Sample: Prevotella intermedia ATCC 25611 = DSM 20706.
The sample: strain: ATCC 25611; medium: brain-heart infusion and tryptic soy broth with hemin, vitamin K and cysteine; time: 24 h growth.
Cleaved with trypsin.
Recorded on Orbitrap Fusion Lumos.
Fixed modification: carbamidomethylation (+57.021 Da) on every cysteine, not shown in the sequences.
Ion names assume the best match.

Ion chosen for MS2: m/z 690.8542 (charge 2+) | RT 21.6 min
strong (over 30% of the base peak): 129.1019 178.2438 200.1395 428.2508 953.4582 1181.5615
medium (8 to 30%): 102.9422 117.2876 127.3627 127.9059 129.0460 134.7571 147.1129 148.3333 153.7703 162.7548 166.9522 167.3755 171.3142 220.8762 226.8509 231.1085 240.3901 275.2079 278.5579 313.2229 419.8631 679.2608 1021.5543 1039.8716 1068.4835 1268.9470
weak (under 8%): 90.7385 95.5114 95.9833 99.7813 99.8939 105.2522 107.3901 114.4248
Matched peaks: 147.1129 -> y1+; 275.2079 -> y2+; 953.4582 -> y8+; 1068.4835 -> y9+; 1181.5615 -> y10+; 200.1395 -> b2+; 313.2229 -> b3+; 428.2508 -> b4+; 129.1019 -> y1-H2O+; 679.2608 -> internal PTDYSD
Rank 1: AKLDPTDYSDKK - 90%
Modifications: none
Chemical formula: C60H97N15O22
Mass error: +0.4 ppm
Cleavages seen: 5 of 11
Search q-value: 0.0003
Protein match: Fimbrillin family protein (CLI71_02065, A0A2A6EHP1)
Species: Prevotella intermedia
Precursor neutral mass: 1379.694 Da
Order taken from the database: A1-K2, P5-D10